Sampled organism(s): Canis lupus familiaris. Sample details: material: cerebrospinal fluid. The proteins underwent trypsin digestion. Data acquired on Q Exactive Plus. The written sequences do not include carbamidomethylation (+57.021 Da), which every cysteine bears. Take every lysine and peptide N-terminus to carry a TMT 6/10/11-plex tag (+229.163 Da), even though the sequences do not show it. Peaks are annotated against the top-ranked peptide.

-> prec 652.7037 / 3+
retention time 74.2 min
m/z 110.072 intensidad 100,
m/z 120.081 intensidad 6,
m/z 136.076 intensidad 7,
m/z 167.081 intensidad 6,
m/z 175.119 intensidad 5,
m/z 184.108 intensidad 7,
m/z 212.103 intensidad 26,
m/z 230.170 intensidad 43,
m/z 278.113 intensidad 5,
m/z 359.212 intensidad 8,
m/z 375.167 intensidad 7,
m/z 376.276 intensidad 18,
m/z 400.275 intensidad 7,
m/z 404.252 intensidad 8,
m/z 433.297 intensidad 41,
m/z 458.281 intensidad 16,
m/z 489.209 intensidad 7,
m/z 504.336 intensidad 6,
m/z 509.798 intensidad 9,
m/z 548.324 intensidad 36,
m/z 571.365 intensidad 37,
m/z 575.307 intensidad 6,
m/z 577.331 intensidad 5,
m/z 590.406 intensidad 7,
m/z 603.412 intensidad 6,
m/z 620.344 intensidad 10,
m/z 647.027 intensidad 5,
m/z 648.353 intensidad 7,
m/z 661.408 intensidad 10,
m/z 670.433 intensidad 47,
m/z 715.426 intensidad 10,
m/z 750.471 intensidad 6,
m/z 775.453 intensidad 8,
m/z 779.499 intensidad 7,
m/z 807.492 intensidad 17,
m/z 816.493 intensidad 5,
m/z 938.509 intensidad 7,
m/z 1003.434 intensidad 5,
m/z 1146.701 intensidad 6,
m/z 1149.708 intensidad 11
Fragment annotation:
376.276: y1 +K
433.297: y2 +G
548.324: y3 +N(deam)
661.408: y4 +I
775.453: y5 +N
938.509: y6 +Y
575.307: y8 2+ +PN
359.212: b1 +E
458.281: b2 +V
571.365: b3 +L
670.433: b4 +V
807.492: b5 +H
404.252: b5 2+
509.798: b7 2+ +PN
648.353: b9 2+ +YN
779.499: a5
647.027: parent-NH3 3+
184.108: int PN-CO
212.103: int PN
278.113: int NY
375.167: int PNY
489.209: int PNYN
110.072: imm(H)
136.076: imm(Y)
230.170: intact tag
Candidates, best first:
#1 EVLVHPNYNIN(deam)GK, confident
Modifications: deamidation on N11; Chemical formula: C83[13C]8H144N20[15N]2O25; Calculated mass: 1955.0882 Da; Intensity explained: 83%; Protein: Complement factor B (CFB, A0A8C0RS56); Taxon: Canis lupus; Precursor neutral mass: 1955.089 Da; Residues the ladder does not order: P6-N7